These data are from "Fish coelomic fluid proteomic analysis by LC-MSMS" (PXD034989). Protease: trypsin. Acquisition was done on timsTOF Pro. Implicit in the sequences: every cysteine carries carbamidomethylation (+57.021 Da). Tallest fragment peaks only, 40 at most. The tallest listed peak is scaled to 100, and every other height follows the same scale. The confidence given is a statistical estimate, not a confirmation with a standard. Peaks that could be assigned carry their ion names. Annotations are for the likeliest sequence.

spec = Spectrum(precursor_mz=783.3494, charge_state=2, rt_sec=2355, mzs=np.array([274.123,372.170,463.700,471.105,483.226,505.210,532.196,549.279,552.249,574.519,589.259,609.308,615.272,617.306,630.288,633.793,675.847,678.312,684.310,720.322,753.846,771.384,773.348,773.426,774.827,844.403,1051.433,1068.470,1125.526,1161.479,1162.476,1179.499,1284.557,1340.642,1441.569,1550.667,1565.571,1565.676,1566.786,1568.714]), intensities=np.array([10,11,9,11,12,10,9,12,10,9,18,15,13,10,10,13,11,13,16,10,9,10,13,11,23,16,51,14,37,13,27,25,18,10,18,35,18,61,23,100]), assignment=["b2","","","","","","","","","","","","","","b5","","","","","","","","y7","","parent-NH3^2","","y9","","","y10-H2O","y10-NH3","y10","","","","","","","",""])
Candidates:
1. WSIQDYSDEGTHK (fairly confident, 90%)
Mods: none
Explained intensity: 22%
Cleavages seen: 5 of 12
Neutral mass: 1564.684 Da
Stretches of unproven order: W1-S2, S7-K13